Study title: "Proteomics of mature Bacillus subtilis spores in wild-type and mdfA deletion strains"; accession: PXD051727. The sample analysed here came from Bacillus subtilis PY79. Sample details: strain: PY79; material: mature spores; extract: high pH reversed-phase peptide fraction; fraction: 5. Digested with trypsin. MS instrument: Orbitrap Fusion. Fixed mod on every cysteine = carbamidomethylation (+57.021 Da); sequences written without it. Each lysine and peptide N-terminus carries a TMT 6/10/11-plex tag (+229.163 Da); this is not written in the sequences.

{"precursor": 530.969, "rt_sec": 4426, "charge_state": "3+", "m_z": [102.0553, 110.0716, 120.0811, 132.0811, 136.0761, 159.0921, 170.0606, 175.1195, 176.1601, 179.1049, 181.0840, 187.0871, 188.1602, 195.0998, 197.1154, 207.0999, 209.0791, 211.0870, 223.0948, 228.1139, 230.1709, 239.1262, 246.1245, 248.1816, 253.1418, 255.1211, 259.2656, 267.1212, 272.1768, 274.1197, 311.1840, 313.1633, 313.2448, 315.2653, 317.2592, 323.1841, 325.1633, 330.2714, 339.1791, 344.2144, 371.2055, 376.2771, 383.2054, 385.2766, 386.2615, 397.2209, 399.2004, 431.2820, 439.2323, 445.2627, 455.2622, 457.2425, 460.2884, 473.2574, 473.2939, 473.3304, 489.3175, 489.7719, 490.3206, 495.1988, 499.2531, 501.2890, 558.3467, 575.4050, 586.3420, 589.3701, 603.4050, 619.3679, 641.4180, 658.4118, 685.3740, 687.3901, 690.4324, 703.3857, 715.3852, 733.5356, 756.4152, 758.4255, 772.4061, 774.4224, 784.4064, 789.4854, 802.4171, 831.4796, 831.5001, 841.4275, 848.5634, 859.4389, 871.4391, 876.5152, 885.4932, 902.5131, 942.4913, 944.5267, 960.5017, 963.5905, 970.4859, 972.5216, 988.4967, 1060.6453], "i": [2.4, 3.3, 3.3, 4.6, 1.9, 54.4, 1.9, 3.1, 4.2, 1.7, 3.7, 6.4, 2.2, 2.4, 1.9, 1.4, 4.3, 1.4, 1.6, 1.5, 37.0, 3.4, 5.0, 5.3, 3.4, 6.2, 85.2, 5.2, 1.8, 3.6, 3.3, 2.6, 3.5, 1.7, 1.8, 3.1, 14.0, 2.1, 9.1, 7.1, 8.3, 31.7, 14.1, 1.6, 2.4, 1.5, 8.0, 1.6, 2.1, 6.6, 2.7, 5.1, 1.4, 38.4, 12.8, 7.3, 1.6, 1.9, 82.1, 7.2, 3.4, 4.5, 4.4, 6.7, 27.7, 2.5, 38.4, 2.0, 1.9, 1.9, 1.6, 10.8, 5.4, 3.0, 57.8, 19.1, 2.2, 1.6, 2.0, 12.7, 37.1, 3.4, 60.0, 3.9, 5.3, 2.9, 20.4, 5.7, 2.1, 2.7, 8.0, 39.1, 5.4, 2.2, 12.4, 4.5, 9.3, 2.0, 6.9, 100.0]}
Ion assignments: {"y1 +K": 376.28, "y2 +N": 490.32, "y3 +L": 603.41, "y4 +W": 789.49, "y5 +S": 876.52, "b1 +N": 344.21, "b2 +E": 473.26, "b3 +L": 586.34, "b4 +E": 715.39, "b5 +S": 802.42, "b6 +W": 988.50, "y2-NH3": 473.29, "b5-H2O": 784.41, "b6-H2O": 970.49, "a2": 445.26, "a3": 558.35, "a4": 687.39, "a5": 774.42, "a6": 960.50, "internal-SW-CO": 246.12, "internal-SW": 274.12, "Imm-E": 102.06, "Imm-W": 159.09, "cleaved tag": 230.17}
Peptide matches: {"NELESWLNK": 0.99}
Elemental formula: C66[13C]8H117N15[15N]2O21; Monoisotopic mass: 1589.8819 Da; Bonds covered: 8 of 8; From protein: 3-dehydroquinate synthase (aroB, P31102); Position in protein: 347-355; Organism: Bacillus subtilis; Precursor neutral mass: 1589.885 Da